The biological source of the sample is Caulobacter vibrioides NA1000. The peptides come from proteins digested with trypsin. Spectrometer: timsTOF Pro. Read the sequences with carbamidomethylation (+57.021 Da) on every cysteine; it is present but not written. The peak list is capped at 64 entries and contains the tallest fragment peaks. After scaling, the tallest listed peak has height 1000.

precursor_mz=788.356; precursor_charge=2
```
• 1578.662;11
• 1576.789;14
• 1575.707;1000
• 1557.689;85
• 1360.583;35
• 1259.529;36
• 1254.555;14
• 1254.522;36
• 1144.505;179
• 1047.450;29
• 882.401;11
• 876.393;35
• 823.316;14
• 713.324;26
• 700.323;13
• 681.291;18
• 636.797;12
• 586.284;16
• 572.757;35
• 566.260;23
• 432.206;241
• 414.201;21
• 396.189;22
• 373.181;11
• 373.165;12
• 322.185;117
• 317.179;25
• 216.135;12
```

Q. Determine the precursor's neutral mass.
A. 1574.697 Da, which is the difference m/z − 1.00728 multiplied by 2.

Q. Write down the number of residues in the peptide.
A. It contains 13 residues.

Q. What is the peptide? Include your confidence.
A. SKTDPGNYFEDFR (confidence 0.99)

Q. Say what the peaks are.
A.
b2: 216.135
b3: 317.179
y2: 322.185
b4-H2O: 414.201
b4: 432.206
y4: 566.260
y9(2+): 572.757
b6: 586.284
b7: 700.323
y5: 713.324
y6: 876.393
y8: 1047.450
y9: 1144.505
b11: 1254.522
y10: 1259.529
y11: 1360.583
prec: 1575.707

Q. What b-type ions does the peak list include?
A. b2, b3, b4, b6, b7 and b11.

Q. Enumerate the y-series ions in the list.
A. y2, y4, y5, y6, y8, y9, y10 and y11.

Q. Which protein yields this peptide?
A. Dehydrogenase with MaoC-like domain/dehydrogenase with MaoC-like domain (CCNA_03771, A0A0H3CE00), residues 2 to 14.

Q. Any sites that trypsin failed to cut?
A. No cut occurred after K2, so the count is 1.